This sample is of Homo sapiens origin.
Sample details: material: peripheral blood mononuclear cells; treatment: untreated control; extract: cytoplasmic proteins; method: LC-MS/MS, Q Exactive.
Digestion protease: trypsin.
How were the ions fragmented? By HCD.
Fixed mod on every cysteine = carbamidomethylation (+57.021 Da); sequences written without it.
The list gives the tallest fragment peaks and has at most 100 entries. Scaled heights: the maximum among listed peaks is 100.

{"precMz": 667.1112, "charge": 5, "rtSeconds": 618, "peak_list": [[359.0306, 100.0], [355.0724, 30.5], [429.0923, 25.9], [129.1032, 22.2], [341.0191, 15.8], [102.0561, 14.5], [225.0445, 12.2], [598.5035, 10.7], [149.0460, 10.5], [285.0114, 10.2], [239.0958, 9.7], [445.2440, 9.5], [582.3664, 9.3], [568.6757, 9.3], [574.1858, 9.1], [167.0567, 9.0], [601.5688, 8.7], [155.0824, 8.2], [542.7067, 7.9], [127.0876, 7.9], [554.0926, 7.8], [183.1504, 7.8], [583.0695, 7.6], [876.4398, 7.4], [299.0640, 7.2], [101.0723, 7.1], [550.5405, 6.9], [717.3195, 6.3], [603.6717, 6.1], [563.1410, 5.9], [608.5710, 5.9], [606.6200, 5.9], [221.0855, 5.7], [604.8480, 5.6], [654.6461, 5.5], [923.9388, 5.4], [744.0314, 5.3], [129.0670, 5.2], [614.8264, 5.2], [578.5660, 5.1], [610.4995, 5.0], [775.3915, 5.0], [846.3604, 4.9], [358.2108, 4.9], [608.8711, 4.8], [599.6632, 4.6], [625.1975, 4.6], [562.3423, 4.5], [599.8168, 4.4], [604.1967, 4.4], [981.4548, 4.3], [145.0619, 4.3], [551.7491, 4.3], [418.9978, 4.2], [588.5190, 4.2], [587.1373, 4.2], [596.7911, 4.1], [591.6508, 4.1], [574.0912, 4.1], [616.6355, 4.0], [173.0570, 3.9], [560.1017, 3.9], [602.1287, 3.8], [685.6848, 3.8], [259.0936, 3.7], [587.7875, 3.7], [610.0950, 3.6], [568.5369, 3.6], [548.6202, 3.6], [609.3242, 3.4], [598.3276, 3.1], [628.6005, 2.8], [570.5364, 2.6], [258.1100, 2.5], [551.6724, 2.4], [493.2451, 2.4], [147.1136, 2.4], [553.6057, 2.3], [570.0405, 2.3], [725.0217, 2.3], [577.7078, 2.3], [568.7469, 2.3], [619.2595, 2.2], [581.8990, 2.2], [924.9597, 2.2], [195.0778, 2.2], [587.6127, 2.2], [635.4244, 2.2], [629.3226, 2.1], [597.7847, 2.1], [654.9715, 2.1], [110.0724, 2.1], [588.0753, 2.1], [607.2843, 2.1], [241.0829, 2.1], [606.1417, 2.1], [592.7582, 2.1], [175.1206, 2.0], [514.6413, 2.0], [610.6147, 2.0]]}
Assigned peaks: 101.0723 = immonium Q, 102.0561 = immonium E, 129.1032 = y1-H2O+, 145.0619 = a2+, 147.1136 = y1+, 173.0570 = b2+, 358.2108 = y3+, 445.2440 = y4+, 654.6461 = y19+++, 717.3195 = b8+, 775.3915 = y7+, 846.3604 = b9+, 876.4398 = y8+, 923.9388 = y18++, 981.4548 = y19++
Best candidate: DGSNKSGAEEQGPIDGPSKSGAEEQTSKDSPNK
Est. probability: 0.90
Molecular formula: C133H215N41O59; Calculated monoisotopic mass: 3330.5084 Da; Precursor mass error: +3.4 ppm; From protein: Trans-Golgi network integral membrane protein 2 (TGOLN2, O43493); Protein positions: 219-251; Taxon: Homo sapiens; Observed mass: 3330.520 Da; Residues whose order the peaks leave open: D1-G2, S3-A8, E10-I14, G16-Q25, S27-D29, P31-N32